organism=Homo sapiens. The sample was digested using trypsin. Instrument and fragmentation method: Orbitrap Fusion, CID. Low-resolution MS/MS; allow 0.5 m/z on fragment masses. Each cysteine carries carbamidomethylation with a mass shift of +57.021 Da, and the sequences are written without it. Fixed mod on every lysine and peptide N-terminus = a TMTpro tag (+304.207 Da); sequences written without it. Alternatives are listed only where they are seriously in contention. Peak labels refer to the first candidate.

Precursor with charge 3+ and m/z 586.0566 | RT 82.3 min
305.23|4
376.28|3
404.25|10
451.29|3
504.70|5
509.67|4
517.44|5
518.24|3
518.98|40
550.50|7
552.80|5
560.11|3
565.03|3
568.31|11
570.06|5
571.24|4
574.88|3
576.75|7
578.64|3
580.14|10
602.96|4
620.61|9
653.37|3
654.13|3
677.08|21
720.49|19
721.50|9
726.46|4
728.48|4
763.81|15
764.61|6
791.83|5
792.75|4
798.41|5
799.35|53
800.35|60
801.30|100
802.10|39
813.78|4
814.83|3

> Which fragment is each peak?
b4^2 518.98 | y7^2 677.08 | y4 720.49 | y5-18^2 or y5-17^2 568.31 | precursor-18^3 580.14 | b1 404.25 | y6^2 620.61 | y4 isotope 721.50 | b2 517.44 | b6^2 602.96 | a1 376.28 | y1 451.29

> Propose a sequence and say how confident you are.
VISKPATK [very high, 99%]